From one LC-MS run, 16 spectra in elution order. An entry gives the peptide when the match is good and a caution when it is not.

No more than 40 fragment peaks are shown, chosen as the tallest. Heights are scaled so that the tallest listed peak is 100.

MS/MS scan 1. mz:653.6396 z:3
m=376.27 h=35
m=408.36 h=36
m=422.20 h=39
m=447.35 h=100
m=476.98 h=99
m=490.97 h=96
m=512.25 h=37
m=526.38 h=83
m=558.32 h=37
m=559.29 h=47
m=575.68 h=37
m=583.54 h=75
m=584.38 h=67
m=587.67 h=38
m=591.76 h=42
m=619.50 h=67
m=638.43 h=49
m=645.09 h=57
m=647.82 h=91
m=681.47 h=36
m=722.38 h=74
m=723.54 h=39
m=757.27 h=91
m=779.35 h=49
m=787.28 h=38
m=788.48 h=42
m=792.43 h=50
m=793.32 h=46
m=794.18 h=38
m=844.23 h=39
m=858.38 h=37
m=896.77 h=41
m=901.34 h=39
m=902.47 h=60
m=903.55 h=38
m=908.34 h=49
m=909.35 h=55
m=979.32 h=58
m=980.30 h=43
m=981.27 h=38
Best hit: [+229.1629]-C[+57.0215]VC[+57.0215]HGHADAC[+57.0215]DAK[+229.1629]
Probability correct: 99%
Formula: C73[13C]8H129N23[15N]2O25S3
Error: +0.4 ppm
Cleavages seen: 7 of 12
Observed mass: 1957.897 Da
Order not fixed by the main ion series: C1-H4, G5-H6, C10-D11
Ion assignments:
- y2, 447.35
- b6^2 or y11^3, 490.97
- p-H2O^3, 647.82
- b7^2, 526.38
- b8^2, 583.54
- y4, 722.38
- b9^2, 619.50
- y7, 979.32
- b12^2, 792.43
- y6, 908.34
- y4 13C, 723.54
- y9^2, 587.67
- y1, 376.27

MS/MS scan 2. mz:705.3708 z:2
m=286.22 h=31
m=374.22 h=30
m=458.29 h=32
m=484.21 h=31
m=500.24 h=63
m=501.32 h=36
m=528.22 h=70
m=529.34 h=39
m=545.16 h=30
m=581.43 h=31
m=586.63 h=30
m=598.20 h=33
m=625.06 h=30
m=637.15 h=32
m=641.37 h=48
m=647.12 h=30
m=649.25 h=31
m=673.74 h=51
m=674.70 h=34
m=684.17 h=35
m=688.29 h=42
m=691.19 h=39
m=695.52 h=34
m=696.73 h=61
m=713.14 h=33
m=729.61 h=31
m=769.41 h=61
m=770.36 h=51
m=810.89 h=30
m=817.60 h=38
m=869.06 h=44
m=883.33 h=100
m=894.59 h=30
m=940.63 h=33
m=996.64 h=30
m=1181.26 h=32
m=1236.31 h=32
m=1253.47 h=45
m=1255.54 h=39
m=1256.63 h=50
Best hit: not identified
Observed mass: 1408.727 Da

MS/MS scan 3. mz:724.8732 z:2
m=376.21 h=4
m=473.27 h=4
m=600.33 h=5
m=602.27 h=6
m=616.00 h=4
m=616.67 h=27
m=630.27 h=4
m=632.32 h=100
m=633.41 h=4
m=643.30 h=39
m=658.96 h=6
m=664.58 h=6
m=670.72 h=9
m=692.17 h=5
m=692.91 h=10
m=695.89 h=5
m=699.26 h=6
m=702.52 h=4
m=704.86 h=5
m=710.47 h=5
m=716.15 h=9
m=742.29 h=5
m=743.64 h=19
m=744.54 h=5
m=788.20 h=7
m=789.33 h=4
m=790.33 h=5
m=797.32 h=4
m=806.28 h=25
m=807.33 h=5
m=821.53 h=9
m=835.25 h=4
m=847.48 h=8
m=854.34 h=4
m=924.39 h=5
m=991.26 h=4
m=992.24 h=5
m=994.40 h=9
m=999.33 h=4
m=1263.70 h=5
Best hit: [+229.1629]-DQEGGGDGQK[+229.1629]
Probability correct: 60%
Observed mass: 1447.732 Da
Ion assignments:
- y7, 847.48
- b5-NH3, 699.26
- b3, 602.27
- y6, 790.33
- b2, 473.27
- y1, 376.21

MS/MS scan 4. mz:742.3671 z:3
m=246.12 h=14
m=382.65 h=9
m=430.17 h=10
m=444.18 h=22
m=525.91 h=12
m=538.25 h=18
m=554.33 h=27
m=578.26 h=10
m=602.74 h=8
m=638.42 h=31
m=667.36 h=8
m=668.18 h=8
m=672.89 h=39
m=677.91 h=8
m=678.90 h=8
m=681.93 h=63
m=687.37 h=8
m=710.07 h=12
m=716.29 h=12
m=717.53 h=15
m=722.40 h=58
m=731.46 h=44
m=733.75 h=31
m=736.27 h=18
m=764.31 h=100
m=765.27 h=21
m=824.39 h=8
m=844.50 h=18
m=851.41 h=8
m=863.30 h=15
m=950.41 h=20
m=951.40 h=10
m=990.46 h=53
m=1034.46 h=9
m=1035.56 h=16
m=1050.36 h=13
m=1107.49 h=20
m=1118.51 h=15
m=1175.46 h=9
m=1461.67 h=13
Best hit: [+229.1629]-RPMSGEYGPASVPEYEAR
Probability correct: 99%
Formula: C94[13C]4H150N25[15N]O31S
Error: +0.4 ppm
Cleavages seen: 10 of 17
Observed mass: 2224.079 Da
Order not fixed by the main ion series: R1-E6, Y15-E16, A17-R18
Ion assignments:
- y6, 764.31
- b11^2, 681.93
- b12-H2O^2, 722.40
- b16^2, 990.46
- b12^2, 731.46
- b11-H2O^2, 672.89
- b10^2, 638.42
- b8^2, 554.33
- b6^2, 444.18
- y6 13C, 765.27
- b8, 1107.49
- y8, 950.41
- b14^2, 844.50
- y4, 538.25
- p-H2O^3, 736.27
- y10, 1118.51
- y7, 863.30
- y2, 246.12
- b12, 1461.67
- b7, 1050.36
- b7^2, 525.91
- y8 13C, 951.40
- y6^2, 382.65
- y11, 1175.46
- b9^2, 602.74
- y5, 667.36

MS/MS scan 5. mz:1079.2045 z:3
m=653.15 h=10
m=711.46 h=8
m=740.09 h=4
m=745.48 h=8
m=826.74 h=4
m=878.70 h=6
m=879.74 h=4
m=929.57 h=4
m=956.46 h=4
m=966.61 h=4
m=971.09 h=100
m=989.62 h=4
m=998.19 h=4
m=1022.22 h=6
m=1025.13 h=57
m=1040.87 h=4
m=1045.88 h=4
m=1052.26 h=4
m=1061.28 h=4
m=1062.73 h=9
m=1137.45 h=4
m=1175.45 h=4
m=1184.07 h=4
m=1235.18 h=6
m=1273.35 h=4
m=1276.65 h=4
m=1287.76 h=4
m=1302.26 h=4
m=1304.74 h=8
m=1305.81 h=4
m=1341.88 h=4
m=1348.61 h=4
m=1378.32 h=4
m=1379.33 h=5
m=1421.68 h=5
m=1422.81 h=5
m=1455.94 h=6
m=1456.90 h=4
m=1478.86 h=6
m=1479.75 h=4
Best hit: no confident match
Observed mass: 3234.592 Da

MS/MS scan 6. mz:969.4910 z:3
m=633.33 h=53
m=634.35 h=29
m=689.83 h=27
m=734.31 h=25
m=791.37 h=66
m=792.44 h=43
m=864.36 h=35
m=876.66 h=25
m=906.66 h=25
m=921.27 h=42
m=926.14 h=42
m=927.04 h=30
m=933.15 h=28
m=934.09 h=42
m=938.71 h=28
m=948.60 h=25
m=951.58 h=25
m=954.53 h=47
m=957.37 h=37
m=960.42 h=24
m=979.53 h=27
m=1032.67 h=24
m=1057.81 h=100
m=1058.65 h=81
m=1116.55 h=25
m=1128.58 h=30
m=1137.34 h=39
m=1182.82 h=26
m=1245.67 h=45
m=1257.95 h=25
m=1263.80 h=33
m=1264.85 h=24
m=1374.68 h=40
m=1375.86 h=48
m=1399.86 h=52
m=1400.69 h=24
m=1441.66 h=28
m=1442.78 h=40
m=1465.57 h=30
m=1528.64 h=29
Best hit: unidentified
Observed mass: 2905.451 Da

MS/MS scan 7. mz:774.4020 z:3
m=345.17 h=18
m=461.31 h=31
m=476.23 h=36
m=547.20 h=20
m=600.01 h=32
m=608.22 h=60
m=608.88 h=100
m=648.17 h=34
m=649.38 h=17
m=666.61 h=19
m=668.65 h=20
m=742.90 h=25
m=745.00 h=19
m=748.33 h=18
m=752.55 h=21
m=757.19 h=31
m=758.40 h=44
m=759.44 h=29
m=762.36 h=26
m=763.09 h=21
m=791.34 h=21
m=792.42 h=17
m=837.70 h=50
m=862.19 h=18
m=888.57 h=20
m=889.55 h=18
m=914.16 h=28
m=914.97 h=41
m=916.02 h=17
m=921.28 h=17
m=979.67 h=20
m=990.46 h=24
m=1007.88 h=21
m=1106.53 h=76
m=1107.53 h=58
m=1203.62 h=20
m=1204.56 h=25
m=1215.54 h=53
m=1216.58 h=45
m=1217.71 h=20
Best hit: [+229.1629]-TLAENYGQPGATQITASVDR
Probability correct: 90%
Formula: C96[13C]4H162N27[15N]O35
Error: -0.9 ppm
Cleavages seen: 8 of 19
Observed mass: 2320.184 Da
Order not fixed by the main ion series: T1-N5, G7-Q8, G10-A11, T12-I14, S17-R20
Ion assignments:
- b8, 1106.53
- y12^2, 608.22
- b8 13C, 1107.53
- y12, 1215.54
- b14^2, 837.70
- y12 13C, 1216.58
- b5, 758.40
- y4, 476.23
- y6, 648.17
- b6^2, 461.31
- y9, 990.46
- b9, 1203.62
- y5, 547.20
- b11^2, 666.61

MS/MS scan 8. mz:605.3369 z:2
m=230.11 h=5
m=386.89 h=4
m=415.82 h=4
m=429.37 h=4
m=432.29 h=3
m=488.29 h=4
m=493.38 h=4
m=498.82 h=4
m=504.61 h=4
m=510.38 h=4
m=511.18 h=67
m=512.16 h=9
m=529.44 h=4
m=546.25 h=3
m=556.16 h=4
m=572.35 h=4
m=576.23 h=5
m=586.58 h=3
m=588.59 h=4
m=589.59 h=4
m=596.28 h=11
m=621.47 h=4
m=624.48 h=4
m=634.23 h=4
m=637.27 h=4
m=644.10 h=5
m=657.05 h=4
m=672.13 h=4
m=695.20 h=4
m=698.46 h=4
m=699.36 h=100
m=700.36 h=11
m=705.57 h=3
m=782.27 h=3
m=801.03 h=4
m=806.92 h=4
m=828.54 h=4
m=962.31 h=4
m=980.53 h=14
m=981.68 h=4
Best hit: not identified
Observed mass: 1208.659 Da

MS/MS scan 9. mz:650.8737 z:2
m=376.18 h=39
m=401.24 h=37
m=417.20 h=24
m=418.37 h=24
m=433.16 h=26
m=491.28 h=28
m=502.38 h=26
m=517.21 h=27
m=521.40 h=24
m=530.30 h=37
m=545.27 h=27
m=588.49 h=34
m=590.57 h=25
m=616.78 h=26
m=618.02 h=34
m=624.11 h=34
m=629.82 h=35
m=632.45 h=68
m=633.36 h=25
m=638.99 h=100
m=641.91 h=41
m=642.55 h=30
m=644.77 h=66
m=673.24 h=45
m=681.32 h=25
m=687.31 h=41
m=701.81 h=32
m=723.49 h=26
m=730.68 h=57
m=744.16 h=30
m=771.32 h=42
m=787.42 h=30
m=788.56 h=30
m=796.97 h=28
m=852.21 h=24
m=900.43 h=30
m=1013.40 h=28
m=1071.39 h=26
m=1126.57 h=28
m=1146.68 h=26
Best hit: [+229.1629]-NGGALEELIR
Probability correct: 70%
Observed mass: 1299.733 Da
Ion assignments:
- b6, 771.32
- p-H2O^2, 641.91
- y4, 530.30
- y3, 401.24
- y8, 900.43
- b8, 1013.40
- b9, 1126.57

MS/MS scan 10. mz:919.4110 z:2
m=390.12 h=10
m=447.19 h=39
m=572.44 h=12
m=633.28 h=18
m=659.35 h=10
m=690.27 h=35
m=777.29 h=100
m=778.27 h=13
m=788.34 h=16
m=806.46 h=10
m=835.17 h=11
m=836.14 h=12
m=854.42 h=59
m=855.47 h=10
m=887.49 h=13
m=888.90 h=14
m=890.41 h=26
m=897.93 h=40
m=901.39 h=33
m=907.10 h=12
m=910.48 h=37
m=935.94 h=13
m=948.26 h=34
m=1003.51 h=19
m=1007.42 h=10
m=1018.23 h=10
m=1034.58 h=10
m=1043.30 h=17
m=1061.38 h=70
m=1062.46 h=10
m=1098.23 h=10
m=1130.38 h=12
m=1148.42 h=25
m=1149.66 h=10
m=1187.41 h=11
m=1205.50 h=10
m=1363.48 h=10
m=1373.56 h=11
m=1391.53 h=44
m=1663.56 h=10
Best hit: not identified
Observed mass: 1836.807 Da

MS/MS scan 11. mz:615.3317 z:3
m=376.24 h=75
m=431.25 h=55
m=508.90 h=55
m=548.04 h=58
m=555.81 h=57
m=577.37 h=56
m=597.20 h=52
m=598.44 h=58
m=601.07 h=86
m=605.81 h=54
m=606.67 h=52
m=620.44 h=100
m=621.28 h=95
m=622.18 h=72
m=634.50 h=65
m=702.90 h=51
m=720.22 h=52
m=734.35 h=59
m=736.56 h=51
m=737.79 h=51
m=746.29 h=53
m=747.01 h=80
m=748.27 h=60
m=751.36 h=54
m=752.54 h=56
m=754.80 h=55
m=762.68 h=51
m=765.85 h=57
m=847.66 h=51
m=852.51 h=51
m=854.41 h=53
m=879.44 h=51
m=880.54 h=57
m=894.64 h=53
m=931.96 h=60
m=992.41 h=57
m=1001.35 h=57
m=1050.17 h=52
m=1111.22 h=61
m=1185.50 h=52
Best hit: no confident match
Observed mass: 1842.973 Da

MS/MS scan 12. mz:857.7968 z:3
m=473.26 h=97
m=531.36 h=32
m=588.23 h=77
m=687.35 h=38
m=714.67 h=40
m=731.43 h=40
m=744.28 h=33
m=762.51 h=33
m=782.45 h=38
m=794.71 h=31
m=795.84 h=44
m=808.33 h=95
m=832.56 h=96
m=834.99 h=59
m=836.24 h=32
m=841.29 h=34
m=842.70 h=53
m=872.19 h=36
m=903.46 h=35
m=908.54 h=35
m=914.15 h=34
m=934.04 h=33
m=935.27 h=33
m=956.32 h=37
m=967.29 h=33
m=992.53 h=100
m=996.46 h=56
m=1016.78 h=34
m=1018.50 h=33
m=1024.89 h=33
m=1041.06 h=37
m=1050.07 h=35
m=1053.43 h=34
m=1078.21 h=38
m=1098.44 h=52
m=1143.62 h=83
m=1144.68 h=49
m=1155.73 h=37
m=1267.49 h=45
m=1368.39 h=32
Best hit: [+229.1629]-TSLSLTPDVPEADLSEVDPK[+229.1629]
Probability correct: 90%
Formula: C107[13C]8H189N23[15N]2O40
Error: -1.8 ppm
Cleavages seen: 9 of 19
Observed mass: 2570.369 Da
Order not fixed by the main ion series: T1-L3, S4-L5, P7-V9, P10-L14, S15-E16
Ion assignments:
- b17^2, 992.53
- y2, 473.26
- b6, 832.56
- b9, 1143.62
- y3, 588.23
- b14^2, 834.99
- b19^2, 1098.44
- b9 13C, 1144.68
- b5, 731.43
- y4, 687.35
- y6, 903.46
- b18^2, 1050.07
- b3, 531.36

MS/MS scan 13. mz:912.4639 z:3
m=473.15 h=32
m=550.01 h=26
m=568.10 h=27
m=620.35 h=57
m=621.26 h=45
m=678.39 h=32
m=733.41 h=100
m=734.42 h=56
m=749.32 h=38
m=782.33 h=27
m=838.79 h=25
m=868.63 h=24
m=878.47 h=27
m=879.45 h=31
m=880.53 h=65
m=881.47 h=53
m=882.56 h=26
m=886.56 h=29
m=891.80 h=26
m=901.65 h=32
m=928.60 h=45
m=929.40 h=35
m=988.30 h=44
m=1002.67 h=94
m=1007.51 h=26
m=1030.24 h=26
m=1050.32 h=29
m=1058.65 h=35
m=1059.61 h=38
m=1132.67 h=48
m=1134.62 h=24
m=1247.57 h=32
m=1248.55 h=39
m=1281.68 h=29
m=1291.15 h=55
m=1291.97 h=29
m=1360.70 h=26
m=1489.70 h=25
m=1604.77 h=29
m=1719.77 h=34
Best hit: no reliable match
Observed mass: 2734.370 Da

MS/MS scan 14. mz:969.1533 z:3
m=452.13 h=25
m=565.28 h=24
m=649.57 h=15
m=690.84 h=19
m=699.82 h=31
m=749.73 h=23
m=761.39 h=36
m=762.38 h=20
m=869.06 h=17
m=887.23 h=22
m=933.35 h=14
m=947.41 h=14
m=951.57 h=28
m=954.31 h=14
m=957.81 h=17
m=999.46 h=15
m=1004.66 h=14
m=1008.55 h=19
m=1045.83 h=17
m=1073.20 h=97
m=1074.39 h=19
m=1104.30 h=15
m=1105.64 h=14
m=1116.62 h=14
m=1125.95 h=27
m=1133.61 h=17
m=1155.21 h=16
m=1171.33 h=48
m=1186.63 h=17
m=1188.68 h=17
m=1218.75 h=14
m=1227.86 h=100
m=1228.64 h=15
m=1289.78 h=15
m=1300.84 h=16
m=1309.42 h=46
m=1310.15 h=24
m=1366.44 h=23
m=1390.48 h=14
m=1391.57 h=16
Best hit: [+229.1629]-IFHDLDMLTTVQEENEPVIYNR
Probability correct: 90%
Formula: C126[13C]4H202N31[15N]O41S
Error: -5.2 ppm
Cleavages seen: 9 of 21
Observed mass: 2904.438 Da
Order not fixed by the main ion series: I1-V11, Q12-E13, P17-V18
Ion assignments:
- b19^2, 1227.86
- b16^2, 1073.20
- b18^2, 1171.33
- b20^2, 1309.42
- y6, 761.39
- b14^2, 951.57
- y3, 452.13
- y4, 565.28
- b21^2, 1366.44
- b13^2, 887.23
- y6 13C, 762.38
- b15^2, 1008.55
- a8, 1186.63
- y9, 1133.61
- b15-H2O^2, 999.46
- y8, 1004.66
- b19-H2O^2, 1218.75
- y11, 1390.48

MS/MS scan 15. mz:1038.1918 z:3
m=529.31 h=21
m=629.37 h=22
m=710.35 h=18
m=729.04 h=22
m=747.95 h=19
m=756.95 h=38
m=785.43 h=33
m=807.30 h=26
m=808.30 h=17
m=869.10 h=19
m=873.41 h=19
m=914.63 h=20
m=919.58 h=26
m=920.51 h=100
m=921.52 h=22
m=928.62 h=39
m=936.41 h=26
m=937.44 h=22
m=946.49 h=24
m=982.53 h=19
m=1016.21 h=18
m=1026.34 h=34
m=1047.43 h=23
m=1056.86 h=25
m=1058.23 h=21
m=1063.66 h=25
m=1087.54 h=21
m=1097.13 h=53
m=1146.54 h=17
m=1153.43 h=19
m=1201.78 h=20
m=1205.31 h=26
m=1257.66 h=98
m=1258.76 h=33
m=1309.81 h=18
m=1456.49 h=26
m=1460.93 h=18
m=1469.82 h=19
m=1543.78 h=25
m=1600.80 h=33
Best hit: [+229.1629]-YEVSVIPEYFSGPGTPLTGNAATEEVR
Probability correct: 90%
Formula: C137[13C]4H215N32[15N]O46
Error: -2.2 ppm
Cleavages seen: 12 of 26
Observed mass: 3111.554 Da
Order not fixed by the main ion series: Y1-V5, P7-E8, P13-T15, P16-L17, G19-A21, A22-V26
Ion assignments:
- b6, 920.51
- y12, 1257.66
- y21^2, 1097.13
- b15^2, 928.62
- y15^2, 756.95
- b12, 1600.80
- y12 13C, 1258.76
- y16^2, 785.43
- b5, 807.30
- b21^2, 1205.31
- b15-H2O^2, 919.58
- b11, 1543.78
- y9, 946.49
- y10, 1047.43
- y12^2, 629.37
- b6 13C, 921.52
- b10^2, 729.04
- y15-H2O^2, 747.95
- b26^2, 1469.82
- b14-H2O^2, 869.10
- y22^2, 1153.43
- b26-H2O^2, 1460.93
- b9, 1309.81
- b8, 1146.54
- b5 13C, 808.30

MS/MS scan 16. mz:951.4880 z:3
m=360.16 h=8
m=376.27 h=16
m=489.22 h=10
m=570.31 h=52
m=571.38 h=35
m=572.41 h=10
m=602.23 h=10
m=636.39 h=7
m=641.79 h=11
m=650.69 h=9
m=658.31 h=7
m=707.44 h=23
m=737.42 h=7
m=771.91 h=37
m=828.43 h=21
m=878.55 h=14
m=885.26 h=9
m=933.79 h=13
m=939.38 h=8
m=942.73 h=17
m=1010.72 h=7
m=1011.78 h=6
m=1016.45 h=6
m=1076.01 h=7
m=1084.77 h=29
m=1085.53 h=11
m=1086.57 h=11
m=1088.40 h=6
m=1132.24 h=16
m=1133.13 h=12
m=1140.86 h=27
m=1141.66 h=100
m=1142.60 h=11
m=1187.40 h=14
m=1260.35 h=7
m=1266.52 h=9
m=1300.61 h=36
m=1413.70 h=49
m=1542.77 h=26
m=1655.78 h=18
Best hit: no reliable match
Observed mass: 2851.442 Da

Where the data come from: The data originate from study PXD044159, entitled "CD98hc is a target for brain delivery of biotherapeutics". The origin of the sample is Homo sapiens. Proteolysis: trypsin. Instrument: Orbitrap Fusion (fragmentation by CID). Fragment tolerance: 0.5 m/z.